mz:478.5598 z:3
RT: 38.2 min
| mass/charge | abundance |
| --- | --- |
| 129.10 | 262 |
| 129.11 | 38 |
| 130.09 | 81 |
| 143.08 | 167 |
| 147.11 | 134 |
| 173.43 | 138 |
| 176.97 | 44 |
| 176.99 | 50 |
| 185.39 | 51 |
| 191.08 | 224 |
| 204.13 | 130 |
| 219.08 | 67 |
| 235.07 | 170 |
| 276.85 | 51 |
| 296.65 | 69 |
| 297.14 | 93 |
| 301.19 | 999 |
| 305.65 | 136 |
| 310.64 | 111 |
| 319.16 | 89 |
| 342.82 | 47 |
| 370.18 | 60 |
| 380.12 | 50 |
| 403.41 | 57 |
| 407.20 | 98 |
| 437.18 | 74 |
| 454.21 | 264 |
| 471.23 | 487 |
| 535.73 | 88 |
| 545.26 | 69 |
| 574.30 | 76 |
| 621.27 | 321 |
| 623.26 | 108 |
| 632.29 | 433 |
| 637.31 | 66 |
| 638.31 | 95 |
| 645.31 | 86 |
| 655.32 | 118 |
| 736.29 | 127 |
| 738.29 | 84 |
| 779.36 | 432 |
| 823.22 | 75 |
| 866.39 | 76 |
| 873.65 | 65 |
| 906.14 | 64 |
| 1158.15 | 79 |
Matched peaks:
  129.10 y1-H2O
  130.09 y1-NH3
  147.11 y1
  204.13 y2
  301.19 y3
  319.16 b6-H2O++
  454.21 b4-NH3
  471.23 b4
  545.26 y5
  632.29 y6
  637.31 b6-H2O
  655.32 b6
  779.36 y7
  866.39 y8
Likeliest peptide: KNNNPSFSEDPGK - 99%
PTMs: none
Precursor mass error: -0.5 ppm
Bonds covered: 8 of 12
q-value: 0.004
Specificity: one end was not made by the enzyme
Residues the ladder does not order: K1-N4, E9-D10

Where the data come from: Origin (species): Mus musculus. Digested with trypsin. The experiment used Orbitrap Fusion as its mass spectrometer.